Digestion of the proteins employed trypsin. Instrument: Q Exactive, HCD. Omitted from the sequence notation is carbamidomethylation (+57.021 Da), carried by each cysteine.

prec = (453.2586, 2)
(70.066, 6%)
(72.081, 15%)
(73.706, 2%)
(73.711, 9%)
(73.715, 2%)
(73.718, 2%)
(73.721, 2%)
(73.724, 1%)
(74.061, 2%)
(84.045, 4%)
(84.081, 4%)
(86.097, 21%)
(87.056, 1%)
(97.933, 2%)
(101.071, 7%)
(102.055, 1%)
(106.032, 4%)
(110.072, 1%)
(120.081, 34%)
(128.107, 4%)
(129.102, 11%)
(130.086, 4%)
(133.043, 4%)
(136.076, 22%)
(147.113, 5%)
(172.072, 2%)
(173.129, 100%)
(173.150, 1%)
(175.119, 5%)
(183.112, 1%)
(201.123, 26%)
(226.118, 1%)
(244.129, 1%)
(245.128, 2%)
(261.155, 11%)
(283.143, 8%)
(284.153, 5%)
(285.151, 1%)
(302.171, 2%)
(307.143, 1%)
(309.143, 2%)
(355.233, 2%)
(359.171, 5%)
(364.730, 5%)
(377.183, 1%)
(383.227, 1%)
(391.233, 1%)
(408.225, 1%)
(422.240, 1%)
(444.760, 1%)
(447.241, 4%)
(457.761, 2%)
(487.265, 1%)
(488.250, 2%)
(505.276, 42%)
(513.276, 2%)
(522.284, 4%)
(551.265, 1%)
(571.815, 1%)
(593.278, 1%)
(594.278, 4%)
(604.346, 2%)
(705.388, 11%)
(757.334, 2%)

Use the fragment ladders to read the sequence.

Neutral precursor mass: 904.503 Da, from m/z 453.2586 at charge 2+.

y ladder (C-terminus first), start = water + proton (19.018):
y1 147.113: +128.095 = K
y2 261.155: +114.042 = N
y3 408.225: +147.070 = F
y4 505.276: +97.051 = P
y5 604.346: +99.070 = V
y6 705.388: +101.042 = T
From the last y ion to the intact peptide (MH+): 200.12 = possibly L/I + S, or T + V

The b series is read from the N-terminus and starts from a proton (1.007):
b2 201.123: +200.116 = possibly L/I + S, or T + V
b3 302.171: +101.048 = T

Sequence with mass gaps: (200.116 Da)TVPFNK.

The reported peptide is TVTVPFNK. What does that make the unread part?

200.116 Da is TV, whose residues add up to 200.116.
Total: 904.502 Da calculated, 904.503 Da from the precursor.

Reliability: 99%
Peak labels: 70.066: imm. P; 72.081: imm. V; 74.061: a1; 84.081: imm. K-NH3; 87.056: imm. N; 120.081: imm. F; 129.102: y1-H2O; 130.086: y1-NH3; 147.113: y1; 173.129: a2; 183.112: b2-H2O; 201.123: b2; 244.129: y2-NH3; 245.128: internal-PF; 261.155: y2; 302.171: b3; 359.171: internal-PFN; 383.227: b4-H2O; 408.225: y3; 487.265: y4-H2O; 488.250: y4-NH3; 505.276: y4; 604.346: y5; 705.388: y6